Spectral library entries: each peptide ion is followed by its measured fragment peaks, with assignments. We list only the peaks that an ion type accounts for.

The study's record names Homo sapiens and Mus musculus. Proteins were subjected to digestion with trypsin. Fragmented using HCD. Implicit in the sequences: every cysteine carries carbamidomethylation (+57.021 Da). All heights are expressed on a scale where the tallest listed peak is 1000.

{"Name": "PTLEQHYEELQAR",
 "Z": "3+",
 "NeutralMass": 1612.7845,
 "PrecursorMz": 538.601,
 "data": {"110.071": [1000, "imm H"], "908.447": [832, "y7"], "136.076": [656, "imm Y"], "758.874": [597, "y12++"], "745.384": [582, "y6"], "171.113": [506, "a2"], "708.347": [481, "y11++"], "175.119": [373, "y1"], "1045.504": [361, "y8"], "523.256": [312, "y8++"], "616.343": [277, "y5"], "215.139": [276, "internal TL"], "199.107": [250, "b2"], "578.774": [245, "y9-NH3++"], "187.145": [214, "internal TL-CO"], "642.807": [214, "y10-H2O++"], "487.298": [175, "y4"], "578.281": [167, "y9-H2O++"], "750.368": [164, "y12-NH3++"], "749.865": [147, "y12-H2O++"], "651.809": [146, "y10++"], "181.098": [128, "b2-H2O"], "246.157": [117, "y2"], "353.680": [109, "b6++"], "197.129": [104, "internal TL-H2O"], "374.216": [97, "y3"], "706.351": [93, "b6"], "569.293": [92, "b5"], "243.134": [85, "internal LE"], "258.107": [79, "internal EQ"], "1173.571": [72, "y9"], "1302.613": [72, "y10"]}}
P(correct): 99%

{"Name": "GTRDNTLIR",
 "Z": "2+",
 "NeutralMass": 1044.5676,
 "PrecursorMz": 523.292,
 "data": {"175.119": [1000, "y1"], "731.406": [430, "y6"], "758.373": [401, "b7"], "871.464": [395, "b8"], "843.469": [333, "a8"], "514.287": [312, "prec-H2O++"], "514.781": [247, "prec-NH3++"], "870.477": [239, "y7-NH3"], "645.295": [218, "b6"], "616.383": [215, "y5"], "112.086": [174, "imm R-NH3"], "131.081": [135, "a2"], "158.092": [125, "y1-NH3"], "159.076": [121, "b2"], "435.744": [121, "y7-NH3++"], "430.205": [119, "b4"], "714.371": [99, "y6-NH3"], "271.176": [98, "y2-NH3"], "315.175": [85, "b3"]}}
P(correct): 99%